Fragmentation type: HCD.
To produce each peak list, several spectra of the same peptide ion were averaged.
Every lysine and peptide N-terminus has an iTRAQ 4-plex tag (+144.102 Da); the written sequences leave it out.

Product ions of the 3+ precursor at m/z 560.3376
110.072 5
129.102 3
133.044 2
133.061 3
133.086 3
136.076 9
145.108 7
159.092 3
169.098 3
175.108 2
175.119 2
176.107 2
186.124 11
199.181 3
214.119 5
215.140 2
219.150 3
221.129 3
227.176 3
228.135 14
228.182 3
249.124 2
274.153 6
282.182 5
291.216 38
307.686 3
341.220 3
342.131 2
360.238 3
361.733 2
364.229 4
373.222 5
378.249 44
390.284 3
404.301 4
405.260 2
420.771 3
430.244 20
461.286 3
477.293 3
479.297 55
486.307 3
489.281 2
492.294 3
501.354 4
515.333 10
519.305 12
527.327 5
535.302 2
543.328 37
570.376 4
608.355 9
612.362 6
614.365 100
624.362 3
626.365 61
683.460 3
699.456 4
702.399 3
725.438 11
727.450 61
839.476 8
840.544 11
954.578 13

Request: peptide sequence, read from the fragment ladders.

In neutral form, the 3+ precursor at m/z 560.3376 has a mass of 1677.991 Da.

Starting from water plus a proton (19.018), the y series reads from the C-terminus:
y1 291.216: +272.198 = K(+144.10)
y2 378.249: +87.033 = S
y3 479.297: +101.048 = T
y4 626.365: +147.068 = F
y5 725.438: +99.073 = V
y6 839.476: +114.038 = N
Last y ion to whole peptide (MH+): 839.52 = a stretch of undetermined residues

Starting from a proton (1.007), the b series reads from the N-terminus:
b1 274.153: +273.146 = E with the terminal +144.10
b2 373.222: +99.069 = V
b3 430.244: +57.022 = G
b4 543.328: +113.084 = L/I
b5 614.365: +71.037 = A
b6 727.450: +113.085 = L/I
b8 954.578: +227.128 = maybe A + R, or L/I + N, or Q + V; order not shown

Across the two ladders, b 727.450 to the complement of y 839.476: 113.08 = L/I

The peptide comes out as EVGIALLNVFTSK, calculated mass 1677.991 Da. Note that the steps do not separate L from I.

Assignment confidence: 99%
Fragment matches: y1 = 291.216; y2 = 378.249; y3 = 479.297; y4 = 626.365; y5 = 725.438; y6 = 839.476; b1 = 274.153; b2 = 373.222; b3 = 430.244; b4 = 543.328; b5 = 614.365; b6 = 727.450; b8 = 954.578; y2-H2O = 360.238; y3-H2O = 461.286; y4-H2O = 608.355; a4 = 515.333; a6 = 699.456; int NV-CO = 186.124; int LL-CO = 199.181; int NV = 214.119; int FT-CO = 221.129; int LL = 227.176; int LN = 228.135; int FT = 249.124; int LLN = 341.220; cleaved tag = 145.108